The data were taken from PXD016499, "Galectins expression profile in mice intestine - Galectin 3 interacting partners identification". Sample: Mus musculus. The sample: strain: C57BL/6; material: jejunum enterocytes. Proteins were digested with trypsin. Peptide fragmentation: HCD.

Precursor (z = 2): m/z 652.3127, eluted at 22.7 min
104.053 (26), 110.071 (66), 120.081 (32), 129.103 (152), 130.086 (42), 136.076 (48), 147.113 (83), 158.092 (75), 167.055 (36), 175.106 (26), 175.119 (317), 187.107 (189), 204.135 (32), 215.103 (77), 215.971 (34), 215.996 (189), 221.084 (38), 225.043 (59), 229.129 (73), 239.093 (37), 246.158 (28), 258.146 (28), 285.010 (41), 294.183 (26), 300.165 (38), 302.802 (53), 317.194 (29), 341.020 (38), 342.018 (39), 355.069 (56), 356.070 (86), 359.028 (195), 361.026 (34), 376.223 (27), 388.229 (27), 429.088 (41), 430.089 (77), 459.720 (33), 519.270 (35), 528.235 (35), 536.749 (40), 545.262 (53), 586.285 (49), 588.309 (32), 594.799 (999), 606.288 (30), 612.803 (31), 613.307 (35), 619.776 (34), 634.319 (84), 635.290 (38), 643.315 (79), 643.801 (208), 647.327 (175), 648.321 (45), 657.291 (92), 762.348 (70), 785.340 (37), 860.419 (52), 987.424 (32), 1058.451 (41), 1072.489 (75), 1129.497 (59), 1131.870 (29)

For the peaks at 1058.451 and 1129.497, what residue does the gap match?
Difference 71.046, in line with alanine (A) (residue mass 71.037).

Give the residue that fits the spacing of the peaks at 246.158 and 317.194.
gap=71.036; residue=alanine (A); residue mass=71.037

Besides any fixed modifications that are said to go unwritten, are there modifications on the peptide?
No modification to report.

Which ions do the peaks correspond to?
y11²⁺ = 594.799; y1 = 175.119; precursor-NH3²⁺ = 643.801; a2 = 187.107; y6 = 647.327; b6 = 657.291; precursor-H2O²⁺ = 643.315; b2 = 215.103; y1-NH3 = 158.092; y10-NH3 = 1072.489; y2-NH3 = 229.129; y7 = 762.348; b11 = 1129.497; y10²⁺ = 545.262; y11-NH3²⁺ = 586.285; b10 = 1058.451; y10-NH3²⁺ = 536.749; y3-NH3 = 300.165; b7 = 785.340; y5 = 519.270; b9 = 987.424; y3 = 317.194; y2 = 246.158; y4 = 388.229; Imm-M = 104.053

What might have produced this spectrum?
DVGNRDQMAAAR
Conf.: near certain

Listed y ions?
y1, y2, y3, y4, y5, y6, y7, y10 and y11.

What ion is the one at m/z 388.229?
The ion y4 gives the peak at m/z 388.229; it corresponds to the last 4 residues (AAAR), charge 1+.